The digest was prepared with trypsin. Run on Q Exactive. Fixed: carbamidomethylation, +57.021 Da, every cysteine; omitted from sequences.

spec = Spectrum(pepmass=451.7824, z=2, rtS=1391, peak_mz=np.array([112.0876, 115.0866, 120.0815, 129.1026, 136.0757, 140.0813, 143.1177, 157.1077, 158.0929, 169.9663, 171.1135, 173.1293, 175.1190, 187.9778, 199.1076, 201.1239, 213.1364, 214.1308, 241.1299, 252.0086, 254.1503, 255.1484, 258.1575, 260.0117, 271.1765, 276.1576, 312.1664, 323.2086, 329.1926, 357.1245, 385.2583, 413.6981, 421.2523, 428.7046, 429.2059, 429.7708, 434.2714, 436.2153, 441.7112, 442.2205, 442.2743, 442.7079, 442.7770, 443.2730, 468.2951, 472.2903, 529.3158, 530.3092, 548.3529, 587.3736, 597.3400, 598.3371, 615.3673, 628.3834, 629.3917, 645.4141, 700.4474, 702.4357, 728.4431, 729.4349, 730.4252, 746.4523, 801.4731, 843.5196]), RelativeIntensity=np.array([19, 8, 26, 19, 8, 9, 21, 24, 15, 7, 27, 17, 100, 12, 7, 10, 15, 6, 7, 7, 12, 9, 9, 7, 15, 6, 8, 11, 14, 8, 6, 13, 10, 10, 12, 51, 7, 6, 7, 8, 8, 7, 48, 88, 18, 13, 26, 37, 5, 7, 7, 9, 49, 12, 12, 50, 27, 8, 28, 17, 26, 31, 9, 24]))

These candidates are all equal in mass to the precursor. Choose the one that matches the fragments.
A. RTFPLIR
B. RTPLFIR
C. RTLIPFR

Pick B, RTPLFIR. Ion matches (b and y): 7 for A, 9 for B and 6 for C.

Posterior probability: 99%
Marked peaks:
112.0876  Imm-R-NH3
120.0815  Imm-F
157.1077  y1-H2O
158.0929  y1-NH3
171.1135  internal TP-CO
175.1190  y1
199.1076  internal TP
241.1299  b2-NH3
258.1575  b2
271.1765  y2-NH3
323.2086  y5 2+
442.7770  precursor-H2O 2+
443.2730  precursor-NH3 2+
468.2951  b4
548.3529  y4
597.3400  b5-H2O
598.3371  b5-NH3
615.3673  b5
628.3834  y5-NH3
645.4141  y5
700.4474  a6
728.4431  b6
729.4349  y6-NH3
746.4523  y6